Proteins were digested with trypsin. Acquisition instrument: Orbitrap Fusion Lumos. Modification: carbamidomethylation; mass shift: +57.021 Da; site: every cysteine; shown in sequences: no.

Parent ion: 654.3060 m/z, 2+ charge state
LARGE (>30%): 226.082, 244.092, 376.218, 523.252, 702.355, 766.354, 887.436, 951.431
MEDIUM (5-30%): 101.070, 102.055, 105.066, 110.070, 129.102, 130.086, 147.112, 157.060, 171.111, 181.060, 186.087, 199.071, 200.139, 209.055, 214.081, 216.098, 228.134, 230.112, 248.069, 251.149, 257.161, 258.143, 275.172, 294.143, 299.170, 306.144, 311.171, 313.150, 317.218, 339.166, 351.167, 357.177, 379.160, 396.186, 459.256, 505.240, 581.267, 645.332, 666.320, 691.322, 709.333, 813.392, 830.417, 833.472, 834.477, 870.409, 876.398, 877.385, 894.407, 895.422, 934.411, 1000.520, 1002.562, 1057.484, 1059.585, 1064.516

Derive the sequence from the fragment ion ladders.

The precursor has m/z 654.3060 and charge 2+, which gives a neutral mass of 1306.597 Da.

Stepping through the y ions from the C-terminus, beginning from water plus a proton (19.018):
y1 147.112: +128.094 = K
y2 275.172: +128.060 = Q
y3 376.218: +101.046 = T
y4 523.252: +147.034 = M(+15.99)
y5 709.333: +186.081 = W
y6 766.354: +57.021 = G
y7 894.407: +128.053 = Q
y8 951.431: +57.024 = G
y9 1064.516: +113.085 = L/I
Interval from the last y ion to the full peptide (MH+): 243.09 = possibly D + Q, or E + N, or G + W (order not shown)

From the N-terminus, the b series, with one proton (1.007) as its origin:
b2 244.092: +243.085 = possibly D + Q, or E + N, or G + W (order not shown)
b3 357.177: +113.085 = L/I

Reading, N- to C-terminus: <gap 243.085>LGQGWM[+15.9949]TQK (unresolved stretches are given as masses). Mass does not tell L from I, so L stands for either.

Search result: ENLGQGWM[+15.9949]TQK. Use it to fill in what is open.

The gap of 243.085 is EN, calculated 243.086.
Total: 1306.598 Da calculated, 1306.597 Da from the precursor.

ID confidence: 99%
Assignments: 766.354 y6, 951.431 y8, 244.092 b2, 226.082 b2-H2O, 887.436 y8-CH4SO, 702.355 y6-CH4SO, 376.218 y3, 523.252 y4, 339.166 b3-H2O, 147.112 y1, 1064.516 y9, 1000.520 y9-CH4SO, 396.186 b4-H2O, 894.407 y7, 877.385 y7-NH3, 102.055 a1, 129.102 y1-H2O, 709.333 y5, 258.143 y2-NH3, 459.256 y4-CH4SO, 130.086 y1-NH3, 200.139 internal-NL-CO, 186.087 internal-GQ, 216.098 a2, 645.332 y5-CH4SO, 275.172 y2, 691.322 y5-H2O, 257.161 y2-H2O, 101.070 Imm-Q, 934.411 y8-NH3, 830.417 y7-CH4SO, 357.177 b3, 876.398 y7-H2O, 581.267 b6-H2O, 505.240 y4-H2O, 171.111 internal-LG, 230.112 internal-TQ, 228.134 internal-NL, 299.170 internal-LGQ